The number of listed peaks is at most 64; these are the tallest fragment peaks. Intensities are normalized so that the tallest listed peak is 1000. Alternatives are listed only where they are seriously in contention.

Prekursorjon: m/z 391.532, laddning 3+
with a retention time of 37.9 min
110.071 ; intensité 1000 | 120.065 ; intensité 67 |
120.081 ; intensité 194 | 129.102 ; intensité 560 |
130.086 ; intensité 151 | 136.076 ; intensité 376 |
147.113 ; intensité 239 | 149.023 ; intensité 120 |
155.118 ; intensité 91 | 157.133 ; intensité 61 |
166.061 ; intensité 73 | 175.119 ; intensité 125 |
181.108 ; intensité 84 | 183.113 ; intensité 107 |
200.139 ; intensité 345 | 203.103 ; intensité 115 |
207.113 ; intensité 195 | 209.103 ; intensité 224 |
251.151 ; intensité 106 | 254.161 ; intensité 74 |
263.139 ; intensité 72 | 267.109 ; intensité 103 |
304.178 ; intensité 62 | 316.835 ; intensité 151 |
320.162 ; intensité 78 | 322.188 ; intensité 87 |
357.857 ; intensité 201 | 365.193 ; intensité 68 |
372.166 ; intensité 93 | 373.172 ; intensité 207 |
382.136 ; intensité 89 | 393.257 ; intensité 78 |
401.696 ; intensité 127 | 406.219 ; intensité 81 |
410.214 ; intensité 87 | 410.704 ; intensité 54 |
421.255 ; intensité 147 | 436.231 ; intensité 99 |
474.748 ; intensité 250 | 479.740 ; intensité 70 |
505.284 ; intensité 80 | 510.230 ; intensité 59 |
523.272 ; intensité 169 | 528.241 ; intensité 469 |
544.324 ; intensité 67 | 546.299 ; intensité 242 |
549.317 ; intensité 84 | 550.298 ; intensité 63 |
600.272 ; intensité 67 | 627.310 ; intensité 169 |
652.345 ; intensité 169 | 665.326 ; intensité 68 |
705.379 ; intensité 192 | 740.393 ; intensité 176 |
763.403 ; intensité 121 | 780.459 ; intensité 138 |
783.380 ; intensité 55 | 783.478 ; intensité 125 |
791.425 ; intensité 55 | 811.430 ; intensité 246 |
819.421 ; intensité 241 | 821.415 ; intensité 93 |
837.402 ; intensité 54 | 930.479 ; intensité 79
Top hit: no peptide assigned
Observed mass: 1171.574 Da

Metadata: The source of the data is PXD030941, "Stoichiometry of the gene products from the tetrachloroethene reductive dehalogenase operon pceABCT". Peptides were generated by digestion with trypsin. Mass spectrometer: Orbitrap Exploris 480.